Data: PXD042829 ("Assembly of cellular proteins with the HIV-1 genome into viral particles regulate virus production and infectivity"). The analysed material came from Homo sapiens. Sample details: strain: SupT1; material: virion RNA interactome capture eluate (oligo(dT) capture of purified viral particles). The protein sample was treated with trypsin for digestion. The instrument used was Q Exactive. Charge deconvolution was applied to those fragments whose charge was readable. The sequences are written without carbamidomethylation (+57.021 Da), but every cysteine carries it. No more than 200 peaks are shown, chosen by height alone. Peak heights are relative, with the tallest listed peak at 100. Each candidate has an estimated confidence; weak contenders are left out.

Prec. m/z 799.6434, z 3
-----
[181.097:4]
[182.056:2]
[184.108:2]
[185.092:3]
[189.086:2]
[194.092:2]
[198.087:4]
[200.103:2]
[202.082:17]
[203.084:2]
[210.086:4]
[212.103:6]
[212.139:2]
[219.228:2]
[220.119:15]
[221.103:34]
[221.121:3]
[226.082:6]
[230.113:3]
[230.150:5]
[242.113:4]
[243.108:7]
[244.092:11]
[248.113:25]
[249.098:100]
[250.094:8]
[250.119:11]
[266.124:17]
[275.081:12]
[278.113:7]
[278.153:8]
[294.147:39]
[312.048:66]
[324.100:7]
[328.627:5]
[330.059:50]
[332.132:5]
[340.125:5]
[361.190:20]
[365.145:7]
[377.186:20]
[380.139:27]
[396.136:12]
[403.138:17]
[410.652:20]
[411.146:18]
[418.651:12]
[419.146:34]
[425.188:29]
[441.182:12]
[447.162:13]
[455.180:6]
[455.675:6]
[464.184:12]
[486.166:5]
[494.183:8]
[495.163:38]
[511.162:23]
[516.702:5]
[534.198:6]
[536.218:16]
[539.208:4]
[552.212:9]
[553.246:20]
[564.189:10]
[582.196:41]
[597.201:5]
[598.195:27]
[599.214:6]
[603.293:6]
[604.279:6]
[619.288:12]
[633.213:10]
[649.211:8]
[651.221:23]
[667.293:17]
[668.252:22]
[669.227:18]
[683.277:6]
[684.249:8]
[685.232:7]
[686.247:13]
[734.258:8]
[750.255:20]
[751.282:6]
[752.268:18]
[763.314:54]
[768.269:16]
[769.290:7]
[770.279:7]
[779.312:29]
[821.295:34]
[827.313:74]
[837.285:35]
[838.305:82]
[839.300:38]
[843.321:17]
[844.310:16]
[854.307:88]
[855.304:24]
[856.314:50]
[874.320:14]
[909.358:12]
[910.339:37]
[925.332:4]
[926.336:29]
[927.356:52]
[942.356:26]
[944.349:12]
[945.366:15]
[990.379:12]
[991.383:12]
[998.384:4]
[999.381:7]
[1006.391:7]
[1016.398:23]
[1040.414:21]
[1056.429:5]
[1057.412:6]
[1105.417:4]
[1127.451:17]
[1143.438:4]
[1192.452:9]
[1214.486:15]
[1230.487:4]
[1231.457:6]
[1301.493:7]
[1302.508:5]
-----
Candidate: QHMDSSTSAASSSNYCNQM[Oxidation]M[Oxidation]K (confident, 99%)
Chemical formula: C91H145N29O39S4; Calculated mass: 2395.9137 Da; Explained intensity: 31%; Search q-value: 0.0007; Protein's organism: Bos taurus; Stretches of unproven order: Q1-H2, M3-S5, T7-S8, S11-N14, N17-Q18, M20-K21
Annotated peaks:
ion	m/z
y2 +M[Oxidation]K	294.147
y3 +M[Oxidation]	441.182
y5 +NQ	683.277
y6 +C	843.321
y7 +Y	1006.391
b2 +QH	266.124
b5 +MDS	599.214
b6 +S	686.247
b8 +TS	874.320
b9 +A	945.366
b10 +A	1016.398
y2-CH4SO	230.150
y4-NH3	552.212
y6-CH4SO	779.312
y10-CH4SO	1230.487
y19-H2O^2+	1057.412
b2-H2O	248.113
b2-NH3	249.098
b3-NH3	380.139
b4-H2O	494.183
b4-NH3	495.163
b5-NH3	582.196
b6-H2O	668.252
b6-NH3	669.227
b7-H2O	769.290
b7-NH3	770.279
b8-H2O	856.314
b9-H2O	927.356
b9-H2O^2+	464.184
b10-H2O	998.384
b10-NH3	999.381
int(SAA-H2O)	212.103
int(SAA)	230.113
int(SNY)	365.145
int(CNQ)	403.138